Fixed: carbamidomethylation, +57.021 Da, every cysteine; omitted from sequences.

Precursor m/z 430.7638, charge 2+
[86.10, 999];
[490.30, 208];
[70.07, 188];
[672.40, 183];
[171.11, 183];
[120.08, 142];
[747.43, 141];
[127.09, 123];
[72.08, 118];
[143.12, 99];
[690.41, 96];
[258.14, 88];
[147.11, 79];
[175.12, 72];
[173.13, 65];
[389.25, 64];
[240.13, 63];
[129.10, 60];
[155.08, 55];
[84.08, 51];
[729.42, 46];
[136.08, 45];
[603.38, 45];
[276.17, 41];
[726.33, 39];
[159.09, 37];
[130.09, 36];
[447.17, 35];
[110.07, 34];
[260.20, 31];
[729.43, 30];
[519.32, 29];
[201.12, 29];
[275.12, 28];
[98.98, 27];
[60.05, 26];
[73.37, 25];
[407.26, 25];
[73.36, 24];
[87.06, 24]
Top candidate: LGSLTLTR
Certainty: 0.99
Mods: none
Elemental formula: C37H69N11O12
Error: +0.4 ppm
Source protein: (S)-3-amino-2-methylpropionate transaminase (NEMVEDRAFT_v1g227385, A7SPT6)
Position in protein: 177-184
Taxon: Nematostella vectensis
Precursor neutral mass: 859.513 Da
Order taken from the database: none
Assignments:
60.05: imm S
86.10: imm L/I
143.12: a2
171.11: b2
173.13: SL-CO internal
175.12: y1
201.12: SL internal
240.13: b3-H2O
258.14: b3
276.17: y2
389.25: y3
490.30: y4
603.38: y5
672.40: y6-H2O
690.41: y6
729.42: y7-H2O
747.43: y7

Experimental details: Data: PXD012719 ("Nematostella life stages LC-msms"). Sample: Nematostella vectensis. Protein cleavage by trypsin. Instrument = Q Exactive. These are deconvoluted peaks, so an ion of higher charge, the precursor included, can appear at its 1+ m/z.